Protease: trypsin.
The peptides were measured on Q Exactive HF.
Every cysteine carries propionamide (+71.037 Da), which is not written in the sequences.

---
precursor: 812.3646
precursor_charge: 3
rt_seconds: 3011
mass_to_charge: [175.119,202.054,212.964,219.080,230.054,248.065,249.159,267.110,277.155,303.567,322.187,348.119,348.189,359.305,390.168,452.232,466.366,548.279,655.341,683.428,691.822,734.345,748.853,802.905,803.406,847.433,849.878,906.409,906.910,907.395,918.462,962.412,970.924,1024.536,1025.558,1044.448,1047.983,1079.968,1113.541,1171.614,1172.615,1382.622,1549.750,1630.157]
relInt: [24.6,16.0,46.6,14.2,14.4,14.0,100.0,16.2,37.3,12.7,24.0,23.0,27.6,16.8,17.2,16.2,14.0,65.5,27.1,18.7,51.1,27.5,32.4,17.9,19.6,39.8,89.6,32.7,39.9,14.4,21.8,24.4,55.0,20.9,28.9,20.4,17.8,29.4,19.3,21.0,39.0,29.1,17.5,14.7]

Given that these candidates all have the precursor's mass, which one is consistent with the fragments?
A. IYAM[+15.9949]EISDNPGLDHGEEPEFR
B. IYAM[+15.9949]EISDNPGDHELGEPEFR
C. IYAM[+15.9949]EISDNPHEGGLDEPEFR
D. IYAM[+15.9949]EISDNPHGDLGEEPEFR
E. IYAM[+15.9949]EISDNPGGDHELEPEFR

Result: B, IYAM[+15.9949]EISDNPGDHELGEPEFR.

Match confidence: almost certain, 99%
Interpreted peaks: 175.119: y1 | 322.187: y2 | 548.279: y4 | 734.345: y6 | 847.433: y7 | 1113.541: y9 | 1382.622: y12 | 691.822: y12 2+ | 748.853: y13 2+ | 849.878: y15 2+ | 906.409: y16 2+ | 970.924: y17 2+ | 1044.448: y18 2+ | 1079.968: y19 2+ | 277.155: b2 | 348.189: b3 | 962.412: y17-NH3 2+ | 249.159: a2 | 219.080: AM[+15.9949] internal | 267.110: HE internal | 348.119: AM[+15.9949]E internal | 390.168: M[+15.9949]EI internal | 906.910: y16 2+ 13C